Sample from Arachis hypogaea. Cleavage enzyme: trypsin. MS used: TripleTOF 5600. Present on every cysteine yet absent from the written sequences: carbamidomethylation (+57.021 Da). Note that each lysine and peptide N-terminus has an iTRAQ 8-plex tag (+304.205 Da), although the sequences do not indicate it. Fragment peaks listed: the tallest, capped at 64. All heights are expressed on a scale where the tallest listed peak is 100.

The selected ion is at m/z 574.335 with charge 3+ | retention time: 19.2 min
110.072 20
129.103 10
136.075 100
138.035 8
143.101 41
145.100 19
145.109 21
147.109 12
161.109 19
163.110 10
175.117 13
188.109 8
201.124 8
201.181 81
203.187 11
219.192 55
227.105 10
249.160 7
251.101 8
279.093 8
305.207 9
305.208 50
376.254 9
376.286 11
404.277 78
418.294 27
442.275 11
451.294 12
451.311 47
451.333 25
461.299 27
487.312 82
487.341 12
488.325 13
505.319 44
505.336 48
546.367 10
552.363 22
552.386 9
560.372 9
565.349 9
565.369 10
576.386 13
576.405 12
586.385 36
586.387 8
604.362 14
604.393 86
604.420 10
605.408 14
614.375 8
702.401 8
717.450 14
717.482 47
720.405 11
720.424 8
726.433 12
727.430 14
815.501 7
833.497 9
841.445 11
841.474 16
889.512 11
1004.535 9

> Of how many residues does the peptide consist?
The peptide has 10 residues.

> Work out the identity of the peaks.
* 451.311 = y1
* 552.363 = y2
* 726.433 = y4
* 841.445 = y5
* 1004.535 = y6
* 404.277 = b1
* 505.336 = b2
* 604.393 = b3
* 717.482 = b4
* 487.312 = b2-H2O
* 586.387 = b3-H2O
* 376.286 = a1
* 576.405 = a3
* 201.124 = int. TV
* 136.075 = imm(Y)

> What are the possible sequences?
VTVIYDSSTK (very strong)

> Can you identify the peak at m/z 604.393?
The annotation at m/z 604.393 is b3, which stands for the first 3 residues (VTV), charge 1+.